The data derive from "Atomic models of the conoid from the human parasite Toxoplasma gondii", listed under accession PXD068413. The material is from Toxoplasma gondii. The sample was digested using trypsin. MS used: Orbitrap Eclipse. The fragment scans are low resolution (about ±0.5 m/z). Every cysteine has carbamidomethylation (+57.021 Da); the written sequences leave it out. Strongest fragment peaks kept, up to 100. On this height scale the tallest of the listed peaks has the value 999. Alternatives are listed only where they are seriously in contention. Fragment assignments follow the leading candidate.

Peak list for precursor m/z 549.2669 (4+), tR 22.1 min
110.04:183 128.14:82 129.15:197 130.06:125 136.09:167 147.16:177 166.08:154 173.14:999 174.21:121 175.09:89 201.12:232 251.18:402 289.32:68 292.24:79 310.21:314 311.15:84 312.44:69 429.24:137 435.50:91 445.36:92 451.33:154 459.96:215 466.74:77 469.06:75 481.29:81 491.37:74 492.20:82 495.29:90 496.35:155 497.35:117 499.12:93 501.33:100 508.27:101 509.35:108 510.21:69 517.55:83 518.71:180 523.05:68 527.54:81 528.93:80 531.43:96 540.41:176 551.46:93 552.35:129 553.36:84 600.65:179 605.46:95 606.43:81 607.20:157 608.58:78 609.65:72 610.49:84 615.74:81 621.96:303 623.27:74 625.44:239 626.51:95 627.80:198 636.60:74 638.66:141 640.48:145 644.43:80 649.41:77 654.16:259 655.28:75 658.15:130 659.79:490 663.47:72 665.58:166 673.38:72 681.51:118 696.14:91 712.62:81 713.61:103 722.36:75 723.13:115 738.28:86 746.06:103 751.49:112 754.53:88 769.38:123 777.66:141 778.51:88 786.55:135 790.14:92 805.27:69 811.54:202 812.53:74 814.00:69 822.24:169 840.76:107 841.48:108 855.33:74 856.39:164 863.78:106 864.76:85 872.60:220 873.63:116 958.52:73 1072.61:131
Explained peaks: 147.16 y1 +K, 310.21 y2 +Y, 496.35 y4 +SV, 625.44 y5 +E, 754.53 y6 +E, 811.54 y7 +G, 958.52 y8 +M(ox), 1072.61 y9 +N, 658.15 y11^2 +NK, 722.36 y12^2 +E, 786.55 y13^2 +Q, 872.60 y15^2 +TA, 201.12 b2 +SL, 451.33 b4 +IH, 552.35 b5 +T, 312.44 b6^2 +A, 751.49 b7 +Q, 129.15 y1-18, 292.24 y2-18, 173.14 a2, 110.04 H immonium, 136.09 Y immonium, 626.51 y5 isotope, 812.53 y7 isotope
Peptide call: SLIHTAQENKNM(ox)GEESVYK
Estimated probability: 99%
Modifications: oxidation on M12 | Calculated mass: 2193.0372 Da | Error: +0.6 ppm | Matched intensity: 33% | Bonds covered: 14 of 18 | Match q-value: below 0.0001 | Protein match: Uncharacterized protein (TGME49_231410, A0A125YYF7) | Protein positions: 302-320 | Observed mass: 2193.038 Da | Order taken from the database: S1-L2, I3-H4, N9-K10, S16-V17